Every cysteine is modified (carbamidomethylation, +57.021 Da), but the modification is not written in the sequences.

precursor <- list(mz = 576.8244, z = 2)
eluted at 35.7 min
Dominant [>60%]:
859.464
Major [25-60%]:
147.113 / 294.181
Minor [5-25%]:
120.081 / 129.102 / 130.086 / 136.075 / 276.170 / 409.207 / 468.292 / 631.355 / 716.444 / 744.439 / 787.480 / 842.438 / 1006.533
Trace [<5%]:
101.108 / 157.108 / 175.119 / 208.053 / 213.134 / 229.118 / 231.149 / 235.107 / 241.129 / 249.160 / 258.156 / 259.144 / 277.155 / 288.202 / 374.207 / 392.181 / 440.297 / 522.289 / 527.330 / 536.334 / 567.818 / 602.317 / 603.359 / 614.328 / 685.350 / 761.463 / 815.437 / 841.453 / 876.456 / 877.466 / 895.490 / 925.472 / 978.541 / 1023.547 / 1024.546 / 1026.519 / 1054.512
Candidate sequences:
1. RTPLYIDFK [99%]
PTMs: none | Chemical formula: C55H85N13O14 | Matched intensity: 88% | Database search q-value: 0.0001 | Protein: Bone morphogenetic protein 10 (BMP10, O95393) | Measured neutral mass: 1151.634 Da | Stretches of unproven order: R1-T2, P3-L4
Identified fragments: 147.113 is y1 +K | 294.181 is y2 +F | 409.207 is y3 +D | 522.289 is y4 +I | 685.350 is y5 +Y | 895.490 is y7 +PL | 258.156 is b2 +RT | 468.292 is b4 +PL | 631.355 is b5 +Y | 744.439 is b6 +I | 859.464 is b7 +D | 1006.533 is b8 +F | 129.102 is y1-18 | 130.086 is y1-17 | 276.170 is y2-18 | 277.155 is y2-17 | 392.181 is y3-17 | 241.129 is b2-17 | 614.328 is b5-17 | 841.453 is b7-18 | 842.438 is b7-17 | 440.297 is a4 | 603.359 is a5 | 716.444 is a6 | 978.541 is a8 | 567.818 is precursor-18^2 | 229.118 is ID internal | 374.207 is PLY internal | 602.317 is PLYID internal | 101.108 is imm K | 120.081 is imm F | 136.075 is imm Y

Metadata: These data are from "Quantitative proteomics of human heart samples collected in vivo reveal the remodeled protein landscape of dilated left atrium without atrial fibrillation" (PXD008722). The analysed material came from Homo sapiens. The sample: material: right atrium biopsy; clinical group: mitral valve regurgitation; fraction: 4. Protein cleavage by trypsin. MS instrument: Q Exactive | fragmentation: HCD.